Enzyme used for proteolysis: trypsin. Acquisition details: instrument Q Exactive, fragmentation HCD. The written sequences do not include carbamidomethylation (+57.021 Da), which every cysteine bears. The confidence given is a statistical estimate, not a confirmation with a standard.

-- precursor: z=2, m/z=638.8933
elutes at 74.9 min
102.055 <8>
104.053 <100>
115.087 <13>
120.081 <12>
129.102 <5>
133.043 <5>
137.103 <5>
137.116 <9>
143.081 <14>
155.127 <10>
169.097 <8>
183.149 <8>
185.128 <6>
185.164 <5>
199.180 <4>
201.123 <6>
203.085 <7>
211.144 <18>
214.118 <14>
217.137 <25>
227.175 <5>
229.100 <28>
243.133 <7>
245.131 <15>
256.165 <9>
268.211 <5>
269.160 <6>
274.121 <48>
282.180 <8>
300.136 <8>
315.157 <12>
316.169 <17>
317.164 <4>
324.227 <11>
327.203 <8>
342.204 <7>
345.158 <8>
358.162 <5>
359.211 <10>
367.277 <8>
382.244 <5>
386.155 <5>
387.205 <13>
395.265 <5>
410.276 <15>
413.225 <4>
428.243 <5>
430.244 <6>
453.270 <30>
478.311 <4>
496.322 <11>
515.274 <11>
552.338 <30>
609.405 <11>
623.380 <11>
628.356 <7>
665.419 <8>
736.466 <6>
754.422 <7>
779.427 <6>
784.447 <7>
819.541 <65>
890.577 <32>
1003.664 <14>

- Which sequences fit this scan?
  AAMLAPLLEVIK(+8.01) (prob. 99%)

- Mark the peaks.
  imm(E) (102.055), imm(M) (104.053), a_2 (115.087), y_1-18 (137.116), b_2 (143.081), y_1 (155.127), int AP (169.097), int PL-28 (183.149), int LA (185.128), int LL-28 (199.180), int AM (203.085), int PL (211.144), int ML-28 (217.137), int LL (227.175), int LE (243.133), int ML (245.131), y_2 (268.211), b_3 (274.121), int LAP (282.180), int AML (316.169), int PLL (324.227), int LEV (342.204), a_4 (359.211), y_3 (367.277), b_4 (387.205), int LAPL (395.265), y_7^2+ (410.276), int PLLE (453.270), y_4-18 (478.311), y_4 (496.322), int PLLEV (552.338), y_5 (609.405), int PLLEVI (665.419), y_7 (819.541), y_8 (890.577), y_9 (1003.664)

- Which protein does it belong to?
  Bifunctional 3'-5' exonuclease/ATP-dependent helicase WRN (WRN, Q14191), residues 1209 to 1220.

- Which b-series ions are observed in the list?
  b2, b3 and b4.

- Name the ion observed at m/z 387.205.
  Peak at m/z 387.205, assigned b_4: the first 4 residues (AAML), charge 1+.

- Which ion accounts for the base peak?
  m/z 104.053 is labelled imm(M), which refers to the immonium ion of methionine.